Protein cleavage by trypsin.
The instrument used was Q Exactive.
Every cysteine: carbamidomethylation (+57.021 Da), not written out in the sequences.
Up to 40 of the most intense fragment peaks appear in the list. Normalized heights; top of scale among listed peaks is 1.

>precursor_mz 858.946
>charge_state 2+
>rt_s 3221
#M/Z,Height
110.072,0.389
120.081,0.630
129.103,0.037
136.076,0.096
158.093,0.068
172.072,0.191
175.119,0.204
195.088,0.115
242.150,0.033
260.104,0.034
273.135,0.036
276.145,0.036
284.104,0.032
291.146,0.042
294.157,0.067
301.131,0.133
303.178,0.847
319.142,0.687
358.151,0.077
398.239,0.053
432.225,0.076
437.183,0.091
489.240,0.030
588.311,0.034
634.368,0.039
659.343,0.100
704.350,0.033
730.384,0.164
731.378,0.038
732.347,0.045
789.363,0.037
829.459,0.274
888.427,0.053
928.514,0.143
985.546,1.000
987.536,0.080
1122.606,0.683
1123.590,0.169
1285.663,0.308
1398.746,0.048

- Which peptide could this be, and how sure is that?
  NGFLYHGVVAAVADGAR (99%)

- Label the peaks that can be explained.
  y1	175.12
y3	303.18
y5	489.24
y6	588.31
y7	659.34
y8	730.38
y9	829.46
y10	928.51
y11	985.55
y12	1122.61
y13	1285.66
y14	1398.75
b2	172.07
b3	319.14
b4	432.23
b6	732.35
b7	789.36
b8	888.43
y1-NH3	158.09
b3-H2O	301.13
a3	291.15
a6	704.35
internal HG	195.09
internal VAA	242.15
internal HGV	294.16
internal YHG	358.15
H immonium	110.07
F immonium	120.08
Y immonium	136.08

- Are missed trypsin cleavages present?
  None.